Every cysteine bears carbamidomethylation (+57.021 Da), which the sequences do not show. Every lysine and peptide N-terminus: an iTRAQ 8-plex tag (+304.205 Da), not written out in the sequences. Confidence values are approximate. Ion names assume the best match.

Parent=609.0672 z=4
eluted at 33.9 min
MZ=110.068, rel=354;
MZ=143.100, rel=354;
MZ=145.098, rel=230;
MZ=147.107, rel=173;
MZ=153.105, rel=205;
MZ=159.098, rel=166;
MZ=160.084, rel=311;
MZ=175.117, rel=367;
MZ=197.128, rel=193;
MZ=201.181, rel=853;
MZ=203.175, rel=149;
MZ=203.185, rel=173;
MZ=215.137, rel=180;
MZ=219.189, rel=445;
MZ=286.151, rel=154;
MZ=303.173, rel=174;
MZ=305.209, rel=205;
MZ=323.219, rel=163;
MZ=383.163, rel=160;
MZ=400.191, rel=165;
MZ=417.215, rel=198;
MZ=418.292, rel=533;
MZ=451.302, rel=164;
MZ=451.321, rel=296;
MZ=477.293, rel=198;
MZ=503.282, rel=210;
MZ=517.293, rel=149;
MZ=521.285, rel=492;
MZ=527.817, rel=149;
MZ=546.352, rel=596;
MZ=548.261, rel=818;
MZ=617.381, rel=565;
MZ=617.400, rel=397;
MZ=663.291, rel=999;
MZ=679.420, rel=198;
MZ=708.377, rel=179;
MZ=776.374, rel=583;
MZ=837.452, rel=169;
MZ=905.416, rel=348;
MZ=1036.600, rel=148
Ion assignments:
175.117	y1
286.151	y2-NH3
303.173	y2
305.209	whole tag
400.191	y3-NH3
417.215	y3
477.293	b3++
503.282	b2-H2O
521.285	b2
527.817	b4++
548.261	y4
663.291	y5
708.377	b7++
776.374	y6
905.416	y7
1036.600	b4-H2O
Top candidate: TDKTMTELEIDMNQR
Certainty: 99%
Formula: C87[13C]14H173N27[15N]2O35S2
Theoretical neutral mass: 2432.2501 Da
Mass error: -4.3 ppm
Cleavages seen: 11 of 14
Protein's organism: Mus musculus
Observed mass: 2432.240 Da

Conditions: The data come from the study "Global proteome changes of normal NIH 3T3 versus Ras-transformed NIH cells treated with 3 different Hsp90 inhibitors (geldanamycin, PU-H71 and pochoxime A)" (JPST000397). Derived from Mus musculus. The sample: material: cultured fibroblast cells; time: 24 h treatment; medium: DMEM with 10% fetal bovine serum; mixed in run: normal NIH-3T3 and Ras-transformed NIH-3T3 cells treated with vehicle (DMSO), geldanamycin, PU-H71 or pochoxime A. Protein cleavage by trypsin. Data were collected on TripleTOF 5600.